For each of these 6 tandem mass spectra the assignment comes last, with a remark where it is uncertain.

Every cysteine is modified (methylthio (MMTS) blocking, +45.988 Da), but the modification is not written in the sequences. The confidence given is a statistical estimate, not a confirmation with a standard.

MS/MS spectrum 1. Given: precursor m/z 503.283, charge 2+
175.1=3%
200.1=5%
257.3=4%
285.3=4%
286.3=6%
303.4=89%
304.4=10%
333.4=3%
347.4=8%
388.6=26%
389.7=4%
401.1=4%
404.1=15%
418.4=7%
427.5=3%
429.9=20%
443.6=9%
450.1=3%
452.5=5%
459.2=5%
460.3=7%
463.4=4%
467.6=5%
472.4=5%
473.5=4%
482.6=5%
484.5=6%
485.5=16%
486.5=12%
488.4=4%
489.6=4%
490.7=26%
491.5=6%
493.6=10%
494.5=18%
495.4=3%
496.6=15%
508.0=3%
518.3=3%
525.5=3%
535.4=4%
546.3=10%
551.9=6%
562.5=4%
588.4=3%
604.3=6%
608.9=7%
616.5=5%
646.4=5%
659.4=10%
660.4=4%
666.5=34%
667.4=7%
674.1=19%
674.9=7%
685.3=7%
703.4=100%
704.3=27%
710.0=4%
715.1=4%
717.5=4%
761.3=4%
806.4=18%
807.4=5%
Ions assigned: 175.1 y1 | 200.1 b2 | 303.4 y2 | 460.3 b4 | 494.5 prec-H2O^2+ | 546.3 y4 | 588.4 b5 | 659.4 y5 | 660.4 y5 isotope | 685.3 b6-H2O | 703.4 b6 | 704.3 b6 isotope | 806.4 y6 | 807.4 y6 isotope
Best match: AQFLKDQR 90%

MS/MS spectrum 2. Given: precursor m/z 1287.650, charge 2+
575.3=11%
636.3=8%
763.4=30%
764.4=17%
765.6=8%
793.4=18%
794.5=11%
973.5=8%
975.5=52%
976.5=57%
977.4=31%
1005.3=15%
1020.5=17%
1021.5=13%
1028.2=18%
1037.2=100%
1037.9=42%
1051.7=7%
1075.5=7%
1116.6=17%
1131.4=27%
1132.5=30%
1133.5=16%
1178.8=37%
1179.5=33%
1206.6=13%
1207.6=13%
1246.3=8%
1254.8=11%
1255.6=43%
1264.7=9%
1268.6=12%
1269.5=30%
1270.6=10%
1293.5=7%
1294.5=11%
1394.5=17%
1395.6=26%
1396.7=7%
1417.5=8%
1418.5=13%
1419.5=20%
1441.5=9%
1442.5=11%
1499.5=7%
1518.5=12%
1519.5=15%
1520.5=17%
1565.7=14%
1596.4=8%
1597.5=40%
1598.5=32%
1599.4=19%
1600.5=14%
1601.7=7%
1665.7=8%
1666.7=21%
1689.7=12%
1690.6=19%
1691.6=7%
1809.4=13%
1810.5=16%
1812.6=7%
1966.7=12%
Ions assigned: no assignments
Best match: no peptide assigned

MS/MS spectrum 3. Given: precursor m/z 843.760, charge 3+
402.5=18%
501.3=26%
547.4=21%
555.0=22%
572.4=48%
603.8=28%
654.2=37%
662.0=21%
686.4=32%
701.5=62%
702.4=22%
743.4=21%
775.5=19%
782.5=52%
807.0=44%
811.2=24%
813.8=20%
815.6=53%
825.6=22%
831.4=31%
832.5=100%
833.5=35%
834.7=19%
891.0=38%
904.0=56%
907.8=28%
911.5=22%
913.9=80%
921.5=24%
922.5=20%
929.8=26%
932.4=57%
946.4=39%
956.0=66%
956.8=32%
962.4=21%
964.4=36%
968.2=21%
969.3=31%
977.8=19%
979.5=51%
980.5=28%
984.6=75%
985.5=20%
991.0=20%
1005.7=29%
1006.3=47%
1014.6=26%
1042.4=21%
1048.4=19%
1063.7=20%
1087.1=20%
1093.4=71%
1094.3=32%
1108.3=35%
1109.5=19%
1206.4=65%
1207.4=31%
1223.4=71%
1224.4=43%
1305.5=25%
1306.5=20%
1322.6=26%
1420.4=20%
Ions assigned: 501.3 y4 | 547.4 b9^2+ | 572.4 y5 | 662.0 y11^2+ | 686.4 b6 | 701.5 y6 | 702.4 y6 isotope | 775.5 b13^2+ | 831.4 b7-H2O or y14-H2O^2+ | 832.5 y7 | 833.5 y7 isotope | 946.4 b8-H2O | 964.4 b8 | 979.5 y8 | 980.5 y8 isotope | 1005.7 b17-H2O^2+ | 1014.6 b17^2+ | 1063.7 y18^2+ | 1093.4 b9 | 1094.3 b9 isotope | 1108.3 y9 | 1109.5 y9 isotope | 1206.4 b10 | 1207.4 b10 isotope | 1223.4 y10 | 1224.4 y10 isotope | 1305.5 b11 | 1306.5 b11 isotope | 1322.6 y11
Best match: RVFGPEYDELVDEFMEAVVKR via the M+1 peak 90%

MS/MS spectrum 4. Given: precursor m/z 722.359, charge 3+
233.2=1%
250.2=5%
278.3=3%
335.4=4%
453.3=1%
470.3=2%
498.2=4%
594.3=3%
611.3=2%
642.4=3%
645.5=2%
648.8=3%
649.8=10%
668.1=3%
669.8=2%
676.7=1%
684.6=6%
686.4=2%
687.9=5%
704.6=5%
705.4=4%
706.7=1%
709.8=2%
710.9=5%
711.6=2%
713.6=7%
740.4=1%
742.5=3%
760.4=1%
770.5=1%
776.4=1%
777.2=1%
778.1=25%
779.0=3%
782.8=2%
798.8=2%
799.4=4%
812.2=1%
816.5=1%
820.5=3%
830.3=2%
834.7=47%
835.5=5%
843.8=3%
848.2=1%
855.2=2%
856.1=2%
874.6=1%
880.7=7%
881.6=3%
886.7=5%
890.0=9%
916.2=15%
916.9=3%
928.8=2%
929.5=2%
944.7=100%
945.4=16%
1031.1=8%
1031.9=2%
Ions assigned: 250.2 a2 | 498.2 b4 | 594.3 b5-NH3 | 611.3 b5 | 648.8 y10^2+ | 713.6 y11^2+ | 778.1 y12^2+ | 834.7 y13^2+ | 916.2 y14^2+ | 944.7 y15^2+
Best match: NYGYIEEPQLKPYFEFK 95%

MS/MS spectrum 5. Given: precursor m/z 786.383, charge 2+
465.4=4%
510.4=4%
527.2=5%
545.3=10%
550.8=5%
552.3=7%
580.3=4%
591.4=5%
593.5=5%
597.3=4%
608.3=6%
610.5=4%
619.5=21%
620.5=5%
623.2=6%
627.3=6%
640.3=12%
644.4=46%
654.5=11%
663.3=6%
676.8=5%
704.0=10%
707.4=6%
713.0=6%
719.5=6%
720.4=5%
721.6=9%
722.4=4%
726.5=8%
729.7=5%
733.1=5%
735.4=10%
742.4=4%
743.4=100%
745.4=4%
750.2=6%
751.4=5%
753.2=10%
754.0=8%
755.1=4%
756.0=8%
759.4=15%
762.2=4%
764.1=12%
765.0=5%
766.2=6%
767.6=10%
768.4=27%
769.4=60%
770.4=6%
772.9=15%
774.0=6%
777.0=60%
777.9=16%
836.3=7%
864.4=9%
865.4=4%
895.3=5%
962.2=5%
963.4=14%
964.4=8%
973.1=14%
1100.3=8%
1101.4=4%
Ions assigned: no assignments
Best match: no confident match

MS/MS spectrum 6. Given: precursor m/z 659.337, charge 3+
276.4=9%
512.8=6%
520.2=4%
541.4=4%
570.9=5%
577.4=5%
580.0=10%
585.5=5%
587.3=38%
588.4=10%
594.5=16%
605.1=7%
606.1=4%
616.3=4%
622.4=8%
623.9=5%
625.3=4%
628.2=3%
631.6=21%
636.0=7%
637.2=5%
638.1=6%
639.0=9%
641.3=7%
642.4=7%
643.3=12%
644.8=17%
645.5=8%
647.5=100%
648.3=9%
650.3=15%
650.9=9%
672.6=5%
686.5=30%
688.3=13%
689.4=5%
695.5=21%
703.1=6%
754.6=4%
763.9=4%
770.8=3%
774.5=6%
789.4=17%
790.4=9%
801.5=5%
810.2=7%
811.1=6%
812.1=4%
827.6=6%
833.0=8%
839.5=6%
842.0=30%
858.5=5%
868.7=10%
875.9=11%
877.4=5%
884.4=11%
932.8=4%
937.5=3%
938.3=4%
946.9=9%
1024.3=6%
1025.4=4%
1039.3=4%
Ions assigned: 276.4 y2 | 512.8 b8^2+ | 587.3 y5 | 588.4 y5 isotope | 594.5 b9^2+ | 644.8 b10^2+ | 686.5 b11-H2O^2+ | 688.3 y6 | 689.4 y6 isotope | 695.5 b11^2+ | 789.4 y7 | 790.4 y7 isotope | 842.0 b14-H2O^2+ | 877.4 b7
Best match: TLRDVYEFYTTPVDTR 75%; else something else 25%

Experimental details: The sample under study is from Bemisia tabaci. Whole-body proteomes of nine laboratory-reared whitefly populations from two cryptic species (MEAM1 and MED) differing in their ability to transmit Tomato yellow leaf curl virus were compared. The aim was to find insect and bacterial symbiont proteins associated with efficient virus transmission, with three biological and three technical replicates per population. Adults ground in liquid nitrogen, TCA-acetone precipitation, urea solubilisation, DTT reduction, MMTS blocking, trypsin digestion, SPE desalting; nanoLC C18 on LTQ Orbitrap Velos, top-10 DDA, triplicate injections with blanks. Experimental condition: material: whole adult insects; medium: cotton seedlings. Protein digestion was performed with trypsin. Instrument for these spectra: LTQ Orbitrap Velos. Low-resolution MS/MS; allow 0.5 m/z on fragment masses.